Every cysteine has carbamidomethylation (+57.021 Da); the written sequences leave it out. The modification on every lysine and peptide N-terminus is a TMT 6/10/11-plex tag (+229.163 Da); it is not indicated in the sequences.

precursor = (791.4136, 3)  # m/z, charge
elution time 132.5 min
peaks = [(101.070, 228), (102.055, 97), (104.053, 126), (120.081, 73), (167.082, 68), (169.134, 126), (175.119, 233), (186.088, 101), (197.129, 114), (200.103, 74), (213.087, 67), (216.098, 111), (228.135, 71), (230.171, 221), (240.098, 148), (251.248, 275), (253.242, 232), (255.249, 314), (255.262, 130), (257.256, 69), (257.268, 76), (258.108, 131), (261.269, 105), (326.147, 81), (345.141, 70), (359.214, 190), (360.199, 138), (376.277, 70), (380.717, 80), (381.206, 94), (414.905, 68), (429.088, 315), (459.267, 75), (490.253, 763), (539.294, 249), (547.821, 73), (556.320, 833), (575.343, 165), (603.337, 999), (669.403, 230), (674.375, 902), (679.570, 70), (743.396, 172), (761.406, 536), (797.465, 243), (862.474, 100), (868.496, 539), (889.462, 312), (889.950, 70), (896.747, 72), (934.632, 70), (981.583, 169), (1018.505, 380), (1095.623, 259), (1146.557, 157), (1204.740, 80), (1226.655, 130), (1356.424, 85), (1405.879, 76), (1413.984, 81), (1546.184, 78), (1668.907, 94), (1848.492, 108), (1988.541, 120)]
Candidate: EMIASQEQMNLAQLPVGQR
Reliability: very strong, 99%
Alternatives: none
Mods: only the fixed ones
Precursor error: -0.1 ppm
Cleavages seen: 17 of 18
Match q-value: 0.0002
Protein: NADH dehydrogenase [ubiquinone] 1 beta subcomplex subunit 7 (A0A3Q2DYE1)
Precursor neutral mass: 2371.219 Da
Stretches of unproven order: G17-Q18
Marked peaks:
| m/z | ion |
|---|---|
| 175.119 | y1 |
| 360.199 | y3 |
| 459.267 | y4 |
| 556.320 | y5 |
| 669.403 | y6 |
| 797.465 | y7 |
| 868.496 | y8 |
| 981.583 | y9 |
| 1095.623 | y10 |
| 1226.655 | y11 |
| 359.214 | b1 |
| 490.253 | b2 |
| 603.337 | b3 |
| 674.375 | b4 |
| 761.406 | b5 |
| 889.462 | b6 |
| 1018.505 | b7 |
| 1146.557 | b8 |
| 539.294 | y5-17 |
| 743.396 | b5-18 |
| 575.343 | a3 |
| 169.134 | internal PV-28 |
| 186.088 | internal GQ |
| 197.129 | internal PV |
| 200.103 | internal AQ |
| 216.098 | internal SQ |
| 228.135 | internal NL |
| 240.098 | internal QE-18 |
| 258.108 | internal QE |
| 345.141 | internal SQE |
| 101.070 | immonium Q |
| 102.055 | immonium E |
| 104.053 | immonium M |
| 230.171 | whole tag |

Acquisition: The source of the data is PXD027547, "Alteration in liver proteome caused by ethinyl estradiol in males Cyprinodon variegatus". The sample was taken from Cyprinodon variegatus. Conditions of this sample: run type: fraction series; material: liver; sex: male; TMT mix: 5 ethinyl estradiol 100 ng/L pools and 5 solvent control (DMSO) pools; time: 7 days exposure. Protein cleavage by trypsin. Mass spectrometer used: LTQ Orbitrap Elite.